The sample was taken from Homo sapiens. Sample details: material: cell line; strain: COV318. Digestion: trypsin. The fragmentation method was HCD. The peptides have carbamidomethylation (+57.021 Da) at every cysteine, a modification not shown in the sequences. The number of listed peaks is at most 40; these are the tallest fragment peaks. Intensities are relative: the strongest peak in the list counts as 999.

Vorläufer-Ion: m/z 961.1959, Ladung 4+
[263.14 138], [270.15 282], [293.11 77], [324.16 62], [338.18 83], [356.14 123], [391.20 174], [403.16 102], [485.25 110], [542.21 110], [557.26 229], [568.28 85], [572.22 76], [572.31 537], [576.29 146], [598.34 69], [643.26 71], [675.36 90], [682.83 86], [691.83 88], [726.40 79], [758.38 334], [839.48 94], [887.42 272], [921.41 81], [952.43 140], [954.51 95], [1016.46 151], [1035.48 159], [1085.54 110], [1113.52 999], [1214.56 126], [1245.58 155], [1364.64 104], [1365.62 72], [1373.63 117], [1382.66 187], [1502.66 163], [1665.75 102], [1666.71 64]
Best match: YVQPPEMIGPMRPEQFSDEVEPATPEEGEPATQR (90%)
Modifications: none | Calculated monoisotopic mass: 3840.7611 Da | Error: -1.7 ppm | Explained intensity: 66% | Observed mass: 3840.754 Da | Order taken from the database: Y1-V2, P4-P10, M11-E21, P22-A23, G28-E29, P30-R34
Fragment assignments: 572.31 [y(5)] | 758.38 [y(7)] | 887.42 [y(8)] | 1016.46 [y(9)] | 1113.52 [y(10)] | 557.26 [y(10)^2+] | 1214.56 [y(11)] | 1382.66 [y(13)] | 691.83 [y(13)^2+] | 1365.62 [y(24)^2+] | 263.14 [b(2)] | 391.20 [b(3)] | 1364.64 [y(13)-18] | 682.83 [y(13)-18^2+] | 270.15 [int. PAT] | 324.16 [int. PPE] | 356.14 [int. PEE] | 542.21 [int. PEEGE] | 568.28 [int. PPEMI]